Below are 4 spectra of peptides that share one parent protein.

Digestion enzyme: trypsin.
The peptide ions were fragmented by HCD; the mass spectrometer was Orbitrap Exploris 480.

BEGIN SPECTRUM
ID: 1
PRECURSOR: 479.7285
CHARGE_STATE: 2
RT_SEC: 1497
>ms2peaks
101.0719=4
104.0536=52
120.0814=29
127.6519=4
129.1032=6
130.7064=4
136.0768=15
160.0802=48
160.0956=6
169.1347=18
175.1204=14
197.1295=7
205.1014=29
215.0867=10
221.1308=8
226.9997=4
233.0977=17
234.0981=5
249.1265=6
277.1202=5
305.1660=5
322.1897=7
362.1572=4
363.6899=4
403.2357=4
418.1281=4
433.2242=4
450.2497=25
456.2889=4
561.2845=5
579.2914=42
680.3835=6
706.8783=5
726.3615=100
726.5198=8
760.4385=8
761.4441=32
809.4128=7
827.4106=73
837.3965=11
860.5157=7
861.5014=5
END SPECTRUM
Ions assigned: 175.1204 y1, 322.1897 y2, 450.2497 y3, 579.2914 y4, 726.3615 y5, 827.4106 y6, 233.0977 b2, 305.1660 y2-NH3, 433.2242 y3-NH3, 561.2845 y4-H2O, 215.0867 b2-H2O, 362.1572 b3-H2O, 205.1014 a2, 221.1308 internal TF-CO, 249.1265 internal TF, 277.1202 internal FE, 101.0719 immonium Q, 104.0536 immonium M, 120.0814 immonium F
Best candidate: MTFEQFR
Probability correct: 99%

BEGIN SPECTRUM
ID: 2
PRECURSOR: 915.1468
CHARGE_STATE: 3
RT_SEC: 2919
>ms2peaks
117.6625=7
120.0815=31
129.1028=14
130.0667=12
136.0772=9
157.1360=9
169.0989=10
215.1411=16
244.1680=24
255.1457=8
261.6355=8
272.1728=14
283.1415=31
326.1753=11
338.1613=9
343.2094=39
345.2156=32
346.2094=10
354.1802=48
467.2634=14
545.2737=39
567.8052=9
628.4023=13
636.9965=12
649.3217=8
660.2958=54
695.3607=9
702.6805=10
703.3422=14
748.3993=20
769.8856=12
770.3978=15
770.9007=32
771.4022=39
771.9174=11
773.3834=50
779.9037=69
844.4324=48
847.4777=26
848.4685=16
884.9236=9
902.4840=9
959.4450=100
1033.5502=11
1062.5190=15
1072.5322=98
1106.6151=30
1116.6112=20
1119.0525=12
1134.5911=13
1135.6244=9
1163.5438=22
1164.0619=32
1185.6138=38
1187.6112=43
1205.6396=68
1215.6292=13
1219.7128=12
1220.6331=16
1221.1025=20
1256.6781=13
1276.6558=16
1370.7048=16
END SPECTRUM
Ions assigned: 272.1728 y2, 343.2094 y3, 545.2737 y5, 660.2958 y6, 773.3834 y7, 844.4324 y8, 959.4450 y9, 1072.5322 y10, 1185.6138 y11, 1370.7048 y13, 769.8856 y15++, 649.3217 b6, 748.3993 b7, 847.4777 b8, 1033.5502 b9, 1134.5911 b10, 567.8052 b10++, 1205.6396 b11, 779.9037 b15++, 255.1457 y2-NH3, 326.1753 b3-H2O, 1187.6112 b11-H2O, 770.9007 b15-H2O++, 771.4022 b15-NH3++, 1276.6558 b25-NH3++, 215.1411 a2, 169.0989 internal PA, 283.1415 internal PAN, 354.1802 internal APAN, 467.2634 internal PANAL
Best candidate: EITPAHVVWTAPANALLDALDSDAPR
Probability correct: 99%

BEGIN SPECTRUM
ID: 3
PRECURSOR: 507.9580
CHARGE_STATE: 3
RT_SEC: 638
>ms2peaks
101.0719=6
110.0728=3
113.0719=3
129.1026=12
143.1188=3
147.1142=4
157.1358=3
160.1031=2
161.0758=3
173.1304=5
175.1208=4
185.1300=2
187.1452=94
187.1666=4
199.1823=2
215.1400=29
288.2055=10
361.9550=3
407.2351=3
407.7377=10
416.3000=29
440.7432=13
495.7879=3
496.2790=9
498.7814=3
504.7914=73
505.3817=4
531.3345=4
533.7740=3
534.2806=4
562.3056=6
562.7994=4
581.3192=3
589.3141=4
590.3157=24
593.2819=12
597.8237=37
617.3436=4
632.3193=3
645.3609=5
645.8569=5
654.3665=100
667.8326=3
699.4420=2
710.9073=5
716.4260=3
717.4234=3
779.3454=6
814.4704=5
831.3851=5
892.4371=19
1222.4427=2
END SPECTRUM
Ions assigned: 147.1142 y1, 416.3000 y3, 504.7914 y8++, 562.3056 y9++, 597.8237 y10++, 654.3665 y11++, 710.9073 y12++, 215.1400 b2, 129.1026 y1-H2O, 495.7879 y8-H2O++, 589.3141 y10-NH3++, 645.3609 y11-H2O++, 645.8569 y11-NH3++, 187.1452 a2, 157.1358 internal LA-CO, 185.1300 internal LA, 593.2819 internal PSRHD, 110.0728 immonium H
Best candidate: TLLADPSRHDLRK
Probability correct: 99%

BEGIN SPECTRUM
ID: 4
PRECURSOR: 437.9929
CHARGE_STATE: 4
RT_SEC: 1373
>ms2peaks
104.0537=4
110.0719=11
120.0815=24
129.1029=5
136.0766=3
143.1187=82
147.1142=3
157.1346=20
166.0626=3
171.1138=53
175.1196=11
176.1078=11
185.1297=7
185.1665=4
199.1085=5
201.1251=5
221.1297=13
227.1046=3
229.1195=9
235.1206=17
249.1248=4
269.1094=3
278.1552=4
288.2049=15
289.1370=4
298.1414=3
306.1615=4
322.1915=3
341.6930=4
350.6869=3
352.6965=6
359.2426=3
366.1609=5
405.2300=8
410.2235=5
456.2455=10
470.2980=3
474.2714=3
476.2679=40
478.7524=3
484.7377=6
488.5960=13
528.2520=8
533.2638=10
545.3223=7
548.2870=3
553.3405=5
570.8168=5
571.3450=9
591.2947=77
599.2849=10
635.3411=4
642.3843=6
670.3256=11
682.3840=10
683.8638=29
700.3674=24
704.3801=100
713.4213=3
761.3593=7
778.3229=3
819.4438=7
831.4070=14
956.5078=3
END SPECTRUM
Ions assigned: 175.1196 y1, 359.2426 y3, 545.3223 y4, 682.3840 y5, 341.6930 y5++, 819.4438 y6, 410.2235 y6++, 956.5078 y7, 478.7524 y7++, 570.8168 y9++, 635.3411 y10++, 683.8638 y11++, 456.2455 y11+++, 488.5960 y12+++, 185.1297 b2, 157.1346 a2, 110.0719 immonium H
Best candidate: ALTPPEALHHHWLAR
Probability correct: 98%
Looks chimeric with: AVIDAVMR (2+, m/z 437.75): 171.1138 b2, 306.1615 y2, 405.2300 y3, 476.2679 y4, 591.2947 y5, 704.3801 y6

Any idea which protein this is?
Protoporphyrinogen oxidase (C3Y92_18930, A0A4P6I568, Solidesulfovibrio carbinolicus).

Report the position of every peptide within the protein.
ALTPPEALHHHWLAR (158-172), EITPAHVVWTAPANALLDALDSDAPR (254-279), MTFEQFR (539-545), TLLADPSRHDLRK (771-783).

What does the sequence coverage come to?
61 of 795 residues (8%).